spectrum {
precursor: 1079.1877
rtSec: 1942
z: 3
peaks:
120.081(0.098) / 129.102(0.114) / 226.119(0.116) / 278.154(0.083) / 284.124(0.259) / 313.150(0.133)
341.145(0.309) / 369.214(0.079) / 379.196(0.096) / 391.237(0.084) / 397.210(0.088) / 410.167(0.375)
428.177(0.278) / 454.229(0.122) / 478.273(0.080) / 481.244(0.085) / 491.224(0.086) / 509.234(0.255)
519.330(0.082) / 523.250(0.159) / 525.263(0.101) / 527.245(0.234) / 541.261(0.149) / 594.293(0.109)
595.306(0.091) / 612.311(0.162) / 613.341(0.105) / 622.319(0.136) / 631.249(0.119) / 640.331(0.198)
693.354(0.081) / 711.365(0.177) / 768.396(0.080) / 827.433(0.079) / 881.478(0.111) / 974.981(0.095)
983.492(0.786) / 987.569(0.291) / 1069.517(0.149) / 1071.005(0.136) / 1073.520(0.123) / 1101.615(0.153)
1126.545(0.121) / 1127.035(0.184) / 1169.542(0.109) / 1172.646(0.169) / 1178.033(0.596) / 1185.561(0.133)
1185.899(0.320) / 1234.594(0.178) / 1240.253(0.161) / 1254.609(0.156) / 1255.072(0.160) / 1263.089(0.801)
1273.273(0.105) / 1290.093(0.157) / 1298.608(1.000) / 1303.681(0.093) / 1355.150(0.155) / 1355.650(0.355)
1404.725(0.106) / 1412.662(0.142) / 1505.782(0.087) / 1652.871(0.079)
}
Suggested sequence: VSGPADIAGICNGDPTDFTTMANPENKKIMK
Probability: 99%
PTMs: none
Monoisotopic mass: 3234.5359 Da
Explained intensity: 71%
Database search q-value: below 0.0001
From protein: Glycoside hydrolase family 2 sugar binding (Amuc_0290, B2UMS6)
Residues whose order the peaks leave open: V1-A5, G13-D14, P15-D17, P24-K27, M30-K31
Fragment matches: 120.081 -> F immonium | 129.102 -> y1-H2O | 226.119 -> b3-H2O | 278.154 -> y2 | 284.124 -> PAD internal | 313.150 -> SGPA internal | 341.145 -> NPE internal | 391.237 -> y3 | 397.210 -> PADI internal | 509.234 -> b6-H2O | 519.330 -> y4 | 525.263 -> PADIAG internal | 527.245 -> b6 | 622.319 -> b7-H2O | 640.331 -> b7 | 693.354 -> b8-H2O | 711.365 -> b8 | 768.396 -> b9 | 881.478 -> b10 | 974.981 -> y17-NH3^2 | 983.492 -> y17^2 | 987.569 -> y8 | 1069.517 -> y19^2 | 1073.520 -> parent-NH3^3 | 1101.615 -> y9 | 1126.545 -> y20^2 | 1169.542 -> y21-NH3^2 | 1172.646 -> y10 | 1178.033 -> y21^2 | 1234.594 -> y22^2 | 1263.089 -> y23^2 | 1290.093 -> y24-NH3^2 | 1298.608 -> y24^2 | 1303.681 -> y11 | 1355.150 -> y25^2 | 1355.650 -> y25^2+i | 1404.725 -> y12 | 1412.662 -> y26^2 | 1505.782 -> y13 | 1652.871 -> y14

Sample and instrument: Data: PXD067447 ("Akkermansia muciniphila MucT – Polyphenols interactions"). Sample source (organism): Akkermansia muciniphila ATCC BAA-835. Experimental condition: strain: MucT (ATCC BAA-835); material: cells; medium: basal medium; treatment: vehicle control; time: 21 h. The proteins had been digested by trypsin. Fragmentation was carried out by HCD, with Orbitrap Exploris 480 as the instrument.